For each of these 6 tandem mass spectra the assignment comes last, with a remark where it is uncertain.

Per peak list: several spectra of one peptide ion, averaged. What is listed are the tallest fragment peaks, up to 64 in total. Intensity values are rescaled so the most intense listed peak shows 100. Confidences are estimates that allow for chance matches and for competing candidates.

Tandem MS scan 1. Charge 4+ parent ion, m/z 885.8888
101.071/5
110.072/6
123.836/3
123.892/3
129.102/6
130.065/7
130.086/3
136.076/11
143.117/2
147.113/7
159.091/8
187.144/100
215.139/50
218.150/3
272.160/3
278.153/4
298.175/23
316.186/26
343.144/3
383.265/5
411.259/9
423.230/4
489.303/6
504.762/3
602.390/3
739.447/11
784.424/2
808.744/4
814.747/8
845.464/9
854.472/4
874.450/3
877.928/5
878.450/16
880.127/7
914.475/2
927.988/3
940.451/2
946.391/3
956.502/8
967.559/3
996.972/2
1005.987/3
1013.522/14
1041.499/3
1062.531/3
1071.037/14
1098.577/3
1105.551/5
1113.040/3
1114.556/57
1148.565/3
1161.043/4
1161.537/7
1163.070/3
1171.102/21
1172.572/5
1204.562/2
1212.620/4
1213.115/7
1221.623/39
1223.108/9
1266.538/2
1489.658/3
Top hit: PMNMHSFTWSPYLN[Deamidated]HEWDEEYPNKVEMK (fairly high, 85%); PMN[Deamidated]MHSFTWSPYLNHEWDEEYPNKVEMK (very low, 5%)
Peak labels for the first candidate:
imm H 110.072
y1-H2O 129.102
y1-NH3 130.086
imm Y 136.076
y1 147.113
imm W 159.091
y2 278.153
b3 343.144
y7 2+ 423.230
y8 2+ 504.762
y7 845.464
b8 946.391
y18 2+ 1161.537

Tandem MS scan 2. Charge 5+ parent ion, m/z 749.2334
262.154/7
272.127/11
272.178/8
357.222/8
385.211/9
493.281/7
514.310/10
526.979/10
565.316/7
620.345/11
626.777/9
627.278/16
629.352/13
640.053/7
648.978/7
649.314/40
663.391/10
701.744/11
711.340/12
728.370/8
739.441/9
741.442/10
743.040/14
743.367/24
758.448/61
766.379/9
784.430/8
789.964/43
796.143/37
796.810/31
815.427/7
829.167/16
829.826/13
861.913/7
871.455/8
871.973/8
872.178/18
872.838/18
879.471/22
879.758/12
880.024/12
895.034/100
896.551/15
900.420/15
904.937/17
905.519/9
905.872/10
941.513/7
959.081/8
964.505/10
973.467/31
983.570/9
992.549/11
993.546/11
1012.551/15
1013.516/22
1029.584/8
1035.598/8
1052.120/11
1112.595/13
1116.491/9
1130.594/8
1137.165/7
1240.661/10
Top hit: QVSPVKGVYAVEVLGLGEKPLPGVANIGTRPTVAGIR (fairly high, 90%)
Peak labels:
y7 2+ 357.222
b5-H2O 493.281
y10 2+ 514.310
y16 3+ 526.979
b12-H2O 2+ 620.345
b12 2+ 629.352
y13 2+ 663.391
y21 3+ 701.744
y22 3+ 739.441
y15 2+ 741.442
y23 3+ 758.448
y16 2+ 789.964
y24 3+ 796.143
y25 3+ 829.167
y26 3+ 872.178
y18 2+ 895.034
b9-NH3 941.513
y19 2+ 959.081
b10-NH3 1012.551
b10 1029.584
y21 2+ 1052.120
y23 2+ 1137.165
b12-NH3 1240.661

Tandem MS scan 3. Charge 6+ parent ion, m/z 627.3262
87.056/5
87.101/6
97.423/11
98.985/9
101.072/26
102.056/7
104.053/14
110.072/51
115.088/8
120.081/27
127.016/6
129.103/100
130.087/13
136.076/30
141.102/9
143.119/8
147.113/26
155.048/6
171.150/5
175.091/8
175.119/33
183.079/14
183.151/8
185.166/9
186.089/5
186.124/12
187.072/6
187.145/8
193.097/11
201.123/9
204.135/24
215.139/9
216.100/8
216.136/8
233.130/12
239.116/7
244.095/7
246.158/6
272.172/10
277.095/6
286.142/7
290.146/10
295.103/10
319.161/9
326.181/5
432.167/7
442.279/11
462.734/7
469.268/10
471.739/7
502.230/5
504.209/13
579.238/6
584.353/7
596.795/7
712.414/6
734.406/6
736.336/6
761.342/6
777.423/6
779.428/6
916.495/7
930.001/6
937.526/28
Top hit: QSKPASSQQPYQDLLQTPAHTTAQSKPQQAAPVAR (fairly high, 90%)
Peak labels:
a1 101.072
imm H 110.072
imm Y 136.076
y1 175.119
b2 216.100
y2 246.158
b3-H2O 326.181
y4 442.279
b9-H2O 2+ 462.734
y9 2+ 469.268
b9 2+ 471.739
PYQD internal 504.209
y6 584.353
y7 712.414
y21 3+ 734.406
y15 2+ 777.423
y18 2+ 930.001
y9 937.526

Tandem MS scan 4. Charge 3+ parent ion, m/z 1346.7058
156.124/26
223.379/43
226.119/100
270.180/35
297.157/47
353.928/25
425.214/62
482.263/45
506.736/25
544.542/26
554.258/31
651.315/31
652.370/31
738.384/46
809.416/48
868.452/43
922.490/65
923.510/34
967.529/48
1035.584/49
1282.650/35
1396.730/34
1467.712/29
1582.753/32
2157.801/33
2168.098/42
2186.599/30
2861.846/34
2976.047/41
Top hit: PQAQELAALIADKGPQAALAQISGLDANSEVVSEAVTAYK (fairly high, 90%)
Peak labels:
b2 226.119
b3 297.157
b4 425.214
y4 482.263
b5 554.258
y6 652.370
b7 738.384
b8 809.416
y8 868.452
b9 922.490
y9 967.529
b10 1035.584
y12 1282.650
y13 1396.730
y14 1467.712
y15 1582.753

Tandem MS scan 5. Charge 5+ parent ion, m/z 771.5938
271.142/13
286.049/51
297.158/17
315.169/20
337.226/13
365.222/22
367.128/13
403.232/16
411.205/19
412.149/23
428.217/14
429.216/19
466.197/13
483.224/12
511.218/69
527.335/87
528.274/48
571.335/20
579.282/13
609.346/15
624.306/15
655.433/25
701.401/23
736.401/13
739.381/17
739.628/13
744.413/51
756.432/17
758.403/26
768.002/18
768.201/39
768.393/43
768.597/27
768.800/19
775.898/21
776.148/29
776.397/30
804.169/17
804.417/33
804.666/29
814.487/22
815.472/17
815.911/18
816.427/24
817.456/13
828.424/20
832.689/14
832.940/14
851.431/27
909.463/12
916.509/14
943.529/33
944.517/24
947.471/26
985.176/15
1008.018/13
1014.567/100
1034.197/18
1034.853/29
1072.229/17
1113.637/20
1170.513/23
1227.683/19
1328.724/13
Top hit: QEGNVILFIDELHTMVGAGKADGAMDAGNMLKPALAR (fairly high, 90%)
Peak labels:
GNV internal 271.142
KAD internal 315.169
b4-NH3 412.149
b5-NH3 511.218
y5 527.335
y11 2+ 571.335
b6-NH3 624.306
y6 655.433
b7-H2O 736.401
y15 2+ 758.403
parent-H2O 5+ 768.002
parent-NH3 5+ 768.201
parent-NH3 5+ M+1 768.393
parent-NH3 5+ M+2 768.597
parent-NH3 5+ M+3 768.800
y16 2+ 815.911
y25 3+ 828.424
y17 2+ 851.431
y28 3+ 947.471
y29 3+ 985.176
y21 2+ 1008.018
b9 1014.567
y30 3+ 1034.197

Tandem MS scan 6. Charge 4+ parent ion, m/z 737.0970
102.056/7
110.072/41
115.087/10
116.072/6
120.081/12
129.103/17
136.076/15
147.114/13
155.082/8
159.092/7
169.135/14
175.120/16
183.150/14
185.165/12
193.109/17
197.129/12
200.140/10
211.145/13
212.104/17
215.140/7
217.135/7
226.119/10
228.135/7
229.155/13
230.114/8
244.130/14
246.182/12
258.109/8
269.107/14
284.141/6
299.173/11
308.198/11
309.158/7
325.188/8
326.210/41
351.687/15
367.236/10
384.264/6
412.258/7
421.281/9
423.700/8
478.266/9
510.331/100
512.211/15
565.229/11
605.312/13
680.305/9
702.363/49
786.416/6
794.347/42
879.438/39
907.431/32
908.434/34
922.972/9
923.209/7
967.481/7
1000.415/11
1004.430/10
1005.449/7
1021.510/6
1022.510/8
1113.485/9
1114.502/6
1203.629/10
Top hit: PWADAVISNRPFAGN[Deamidated]TGSVDDNDEIQR (very low, 30%); PWADAVISN[Deamidated]RPFAGNTGSVDDNDEIQR (very low, 20%); PWADAVISNRPFAGNTGSVDDN[Deamidated]DEIQR (very low, 5%)
Peak labels for the first candidate:
imm E 102.056
imm F 120.081
imm W 159.092
y1 175.120
b2 284.141
y8 1004.430
y8 M+1 1005.449

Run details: Organism(s): Escherichia coli. Peptide fragmentation: HCD.